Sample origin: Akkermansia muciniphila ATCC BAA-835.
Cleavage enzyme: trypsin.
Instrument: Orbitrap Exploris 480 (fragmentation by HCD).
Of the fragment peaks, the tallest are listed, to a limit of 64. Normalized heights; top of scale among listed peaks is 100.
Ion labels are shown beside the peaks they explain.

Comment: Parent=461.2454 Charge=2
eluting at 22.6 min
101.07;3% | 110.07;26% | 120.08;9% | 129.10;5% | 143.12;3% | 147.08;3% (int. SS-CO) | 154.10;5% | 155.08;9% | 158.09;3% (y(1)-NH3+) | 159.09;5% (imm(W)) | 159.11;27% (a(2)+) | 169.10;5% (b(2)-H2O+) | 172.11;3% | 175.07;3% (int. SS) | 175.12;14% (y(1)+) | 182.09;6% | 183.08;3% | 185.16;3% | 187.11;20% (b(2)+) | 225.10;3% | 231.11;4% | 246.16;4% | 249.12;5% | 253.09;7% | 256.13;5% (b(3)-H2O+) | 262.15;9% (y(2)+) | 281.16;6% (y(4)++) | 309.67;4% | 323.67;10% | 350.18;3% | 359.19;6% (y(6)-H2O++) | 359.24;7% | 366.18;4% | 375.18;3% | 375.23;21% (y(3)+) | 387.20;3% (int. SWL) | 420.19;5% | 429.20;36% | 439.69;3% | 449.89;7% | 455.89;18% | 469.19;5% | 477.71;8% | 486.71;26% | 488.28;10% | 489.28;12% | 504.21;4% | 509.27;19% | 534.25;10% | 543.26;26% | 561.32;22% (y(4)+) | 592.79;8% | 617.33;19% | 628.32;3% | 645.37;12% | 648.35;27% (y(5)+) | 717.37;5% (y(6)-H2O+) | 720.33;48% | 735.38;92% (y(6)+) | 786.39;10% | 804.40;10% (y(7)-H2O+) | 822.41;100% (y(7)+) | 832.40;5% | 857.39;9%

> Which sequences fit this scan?
VSSSWLSR (99%)
Probable second peptide in the scan: QAVLDHCEELAR [z=3] - y(2)+ 246.16, y(3)+ 359.24, y(4)+ 488.28, y(5)+ 617.33, y(6)+ 720.33, y(7)+ 857.39